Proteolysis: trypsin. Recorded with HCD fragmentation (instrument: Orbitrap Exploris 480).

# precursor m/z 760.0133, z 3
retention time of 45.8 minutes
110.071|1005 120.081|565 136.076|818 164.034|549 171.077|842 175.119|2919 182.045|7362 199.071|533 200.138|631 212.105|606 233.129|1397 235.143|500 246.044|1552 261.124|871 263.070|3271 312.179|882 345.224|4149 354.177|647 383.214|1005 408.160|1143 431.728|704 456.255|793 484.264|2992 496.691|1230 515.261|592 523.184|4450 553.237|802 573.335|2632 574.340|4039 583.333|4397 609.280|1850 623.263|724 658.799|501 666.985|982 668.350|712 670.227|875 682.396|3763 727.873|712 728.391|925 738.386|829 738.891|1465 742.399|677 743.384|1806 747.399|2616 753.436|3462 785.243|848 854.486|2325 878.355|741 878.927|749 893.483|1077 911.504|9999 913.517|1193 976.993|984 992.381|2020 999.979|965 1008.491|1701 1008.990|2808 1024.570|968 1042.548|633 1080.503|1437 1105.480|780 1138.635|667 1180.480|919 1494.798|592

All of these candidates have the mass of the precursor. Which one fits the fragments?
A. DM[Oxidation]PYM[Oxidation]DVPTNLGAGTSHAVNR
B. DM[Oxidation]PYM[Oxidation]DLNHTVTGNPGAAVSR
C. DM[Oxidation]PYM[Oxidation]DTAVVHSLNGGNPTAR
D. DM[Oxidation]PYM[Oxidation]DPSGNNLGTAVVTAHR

Option: D; peptide: DM[Oxidation]PYM[Oxidation]DPSGNNLGTAVVTAHR.

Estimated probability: 99%
Fragment matches: {"immonium H": 110.071, "immonium Y": 136.076, "y1": 175.119, "b2-CH4SO": 199.071, "int. PY-CO": 233.129, "int. PY": 261.124, "b2": 263.070, "y2": 312.179, "y3": 383.214, "int. M[Oxidation]PY": 408.160, "y9²⁺": 456.255, "y4": 484.264, "b4": 523.184, "y5": 583.333, "b5": 670.227, "y6": 682.396, "y15-H2O²⁺": 738.386, "y15-NH3²⁺": 738.891, "y15²⁺": 747.399, "y7": 753.436, "b6": 785.243, "y8": 854.486, "y9-H2O": 893.483, "y9": 911.504, "y19-NH3²⁺": 999.979, "y19²⁺": 1008.491, "y19²⁺ M+1": 1008.990, "y10": 1024.570, "y11": 1138.635}